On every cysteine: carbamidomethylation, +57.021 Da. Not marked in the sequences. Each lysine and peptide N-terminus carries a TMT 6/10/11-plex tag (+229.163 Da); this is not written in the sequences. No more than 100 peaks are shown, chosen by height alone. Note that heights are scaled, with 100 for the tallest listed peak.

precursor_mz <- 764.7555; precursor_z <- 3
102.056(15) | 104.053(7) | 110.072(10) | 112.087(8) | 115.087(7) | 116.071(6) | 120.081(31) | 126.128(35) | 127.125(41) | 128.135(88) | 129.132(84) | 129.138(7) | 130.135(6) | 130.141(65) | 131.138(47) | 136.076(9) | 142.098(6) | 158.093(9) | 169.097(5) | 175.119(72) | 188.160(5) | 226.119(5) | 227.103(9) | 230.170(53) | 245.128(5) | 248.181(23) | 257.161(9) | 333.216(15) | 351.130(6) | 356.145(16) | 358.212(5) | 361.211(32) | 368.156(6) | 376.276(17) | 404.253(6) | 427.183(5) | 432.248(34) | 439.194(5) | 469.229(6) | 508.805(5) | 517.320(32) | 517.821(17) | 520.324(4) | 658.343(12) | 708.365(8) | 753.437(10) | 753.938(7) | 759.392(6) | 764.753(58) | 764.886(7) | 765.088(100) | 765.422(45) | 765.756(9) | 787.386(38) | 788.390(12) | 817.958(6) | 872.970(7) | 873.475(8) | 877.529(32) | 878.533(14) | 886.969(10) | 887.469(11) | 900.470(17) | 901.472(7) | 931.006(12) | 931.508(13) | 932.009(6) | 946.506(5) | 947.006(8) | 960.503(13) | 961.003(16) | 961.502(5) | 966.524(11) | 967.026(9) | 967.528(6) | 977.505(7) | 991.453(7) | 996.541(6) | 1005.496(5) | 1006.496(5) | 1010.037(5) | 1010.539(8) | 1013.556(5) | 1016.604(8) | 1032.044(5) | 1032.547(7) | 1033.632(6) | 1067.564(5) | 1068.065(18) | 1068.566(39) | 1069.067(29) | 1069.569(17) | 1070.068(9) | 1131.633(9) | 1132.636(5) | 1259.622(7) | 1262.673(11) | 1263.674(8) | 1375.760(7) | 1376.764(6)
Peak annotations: 175.119 y1 +R, 520.324 y4 +FVV, 877.529 y7 +PFL, 1033.632 y8 +R, 517.320 y8^2, 753.437 y12^2, 817.958 y13^2 +E, 931.006 y15^2 +PE, 966.524 y16^2 +A, 361.211 b1 +M, 432.248 b2 +A, 658.343 b4 +PE, 787.386 b5 +E, 900.470 b6 +I, 1013.556 b7 +I, 1259.622 b9 +MD, 708.365 b10^2 +R, 886.969 b13^2 +PFL, 960.503 b14^2 +F, 1010.037 b15^2 +V, 158.093 y1-NH3, 257.161 y2-NH3, 1016.604 y8-NH3, 508.805 y8-NH3^2, 1131.633 y9-NH3, 1262.673 y10-NH3, 1375.760 y11-NH3, 873.475 y14-H2O^2, 333.216 a1, 404.253 a2, 759.392 a5, 764.753 precursor^3, 169.097 int. AP, 227.103 int. PE, 245.128 int. PF, 356.145 int. PEE, 358.212 int. PFL, 427.183 int. APEE, 469.229 int. PEEI, 102.056 imm. E, 104.053 imm. M, 112.087 imm. R-NH3, 120.081 imm. F, 230.170 tag ion, 126.128 reporter, 127.125 reporter, 128.135 reporter, 129.132 reporter, 129.138 reporter, 130.135 reporter, 130.141 reporter, 131.138 reporter, 517.821 y8^2 M+1, 753.938 y12^2 M+1, 765.088 precursor^3 M+1, 765.422 precursor^3 M+2, 765.756 precursor^3 M+3, 788.390 b5 M+1, 878.533 y7 M+1, 887.469 b13^2 M+1, 901.472 b6 M+1, 931.508 y15^2 M+1, 932.009 y15^2 M+2, 961.003 b14^2 M+1, 961.502 b14^2 M+2, 967.026 y16^2 M+1, 967.528 y16^2 M+2, 1010.539 b15^2 M+1, 1132.636 y9-NH3 M+1, 1263.674 y10-NH3 M+1, 1376.764 y11-NH3 M+1
Call: MAPEEIIMDRPFLFVVR - 0.99
Molecular formula: C103[13C]4H171N24[15N]O26S2
Theoretical neutral mass: 2291.2373 Da
Matched intensity: 82%
Backbone bonds with an ion: 12 of 16
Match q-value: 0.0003
Protein match: Plasminogen activator inhibitor 1 (SERPINE1, P05121)
Species: Homo sapiens

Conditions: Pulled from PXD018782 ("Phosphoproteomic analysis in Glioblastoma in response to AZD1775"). The sample originates from Homo sapiens. Cleaved with trypsin. Fragmentation method: HCD.